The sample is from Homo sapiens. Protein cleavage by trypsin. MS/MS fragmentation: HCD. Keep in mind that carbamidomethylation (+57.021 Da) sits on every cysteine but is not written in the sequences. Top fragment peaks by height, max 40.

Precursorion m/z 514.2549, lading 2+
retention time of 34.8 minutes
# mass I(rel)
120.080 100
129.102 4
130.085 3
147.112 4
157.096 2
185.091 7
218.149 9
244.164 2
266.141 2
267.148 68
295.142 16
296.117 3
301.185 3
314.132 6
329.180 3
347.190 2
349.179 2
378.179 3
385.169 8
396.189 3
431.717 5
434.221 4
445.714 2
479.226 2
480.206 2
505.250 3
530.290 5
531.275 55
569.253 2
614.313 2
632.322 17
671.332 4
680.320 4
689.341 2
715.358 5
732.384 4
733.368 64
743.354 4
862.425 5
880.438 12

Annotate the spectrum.
y1 147.112 | y2 218.149 | y3 347.190 | y4 434.221 | y5 531.275 | y5(2+) 266.141 | y6 632.322 | y7 733.368 | y8 880.438 | b2 295.142 | b3 396.189 | y1-18 129.102 | y1-17 130.085 | y3-18 329.180 | y6-18 614.313 | y7-18 715.358 | y8-18 862.425 | y8-18(2+) 431.717 | b3-18 378.179 | b4-18 479.226 | a2 267.148 | precursor-18(2+) 505.250 | int. PS-28 157.096 | int. PS 185.091 | int. PSQ[+0.9840] 314.132 | int. PSQ[+0.9840]A 385.169 | imm. F 120.080

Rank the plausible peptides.
FFTTPSQ[+0.9840]AK
ID confidence: 99%

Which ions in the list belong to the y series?
y1, y2, y3, y4, y5, y6, y7 and y8.

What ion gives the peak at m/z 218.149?
mz=218.149; ion=y2; description=the last 2 residues (AK), charge 1+